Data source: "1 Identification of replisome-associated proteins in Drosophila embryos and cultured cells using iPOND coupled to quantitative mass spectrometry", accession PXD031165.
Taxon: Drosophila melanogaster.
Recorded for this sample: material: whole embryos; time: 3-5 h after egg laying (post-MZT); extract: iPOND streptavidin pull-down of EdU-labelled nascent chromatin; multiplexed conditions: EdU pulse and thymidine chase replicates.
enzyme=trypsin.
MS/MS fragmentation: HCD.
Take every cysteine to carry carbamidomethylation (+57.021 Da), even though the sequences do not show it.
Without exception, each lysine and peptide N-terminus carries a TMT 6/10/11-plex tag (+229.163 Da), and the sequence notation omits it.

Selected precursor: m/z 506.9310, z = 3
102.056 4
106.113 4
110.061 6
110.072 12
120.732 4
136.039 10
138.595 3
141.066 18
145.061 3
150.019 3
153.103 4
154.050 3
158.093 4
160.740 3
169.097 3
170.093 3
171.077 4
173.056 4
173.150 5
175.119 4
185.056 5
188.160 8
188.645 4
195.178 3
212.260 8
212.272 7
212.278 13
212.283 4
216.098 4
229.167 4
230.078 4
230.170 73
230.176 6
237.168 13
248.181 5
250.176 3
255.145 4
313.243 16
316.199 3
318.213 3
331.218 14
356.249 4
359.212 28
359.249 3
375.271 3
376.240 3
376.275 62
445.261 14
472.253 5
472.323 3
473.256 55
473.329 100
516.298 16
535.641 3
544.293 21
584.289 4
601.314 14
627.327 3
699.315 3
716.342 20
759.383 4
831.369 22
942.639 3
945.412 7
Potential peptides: {"ENAGDDNTPK": "high"}
PTMs: only the fixed ones
Formula: C57[13C]8H105N15[15N]2O24
Intensity explained: 69%
Backbone bonds with an ion: 9 of 9
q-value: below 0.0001
Taxon: Drosophila melanogaster
Neutral mass: 1517.771 Da
Residues the ladder does not order: none
Matched peaks:
376.275 → y1
473.329 → y2
237.168 → y2 2+
359.212 → b1
473.256 → b2
544.293 → b3
601.314 → b4
716.342 → b5
831.369 → b6
945.412 → b7
359.249 → y1-NH3
584.289 → b4-NH3
699.315 → b5-NH3
331.218 → a1
445.261 → a2
516.298 → a3
145.061 → int. GD-CO
173.056 → int. GD
216.098 → int. NT
230.078 → int. DN
102.056 → E immonium
230.170 → whole tag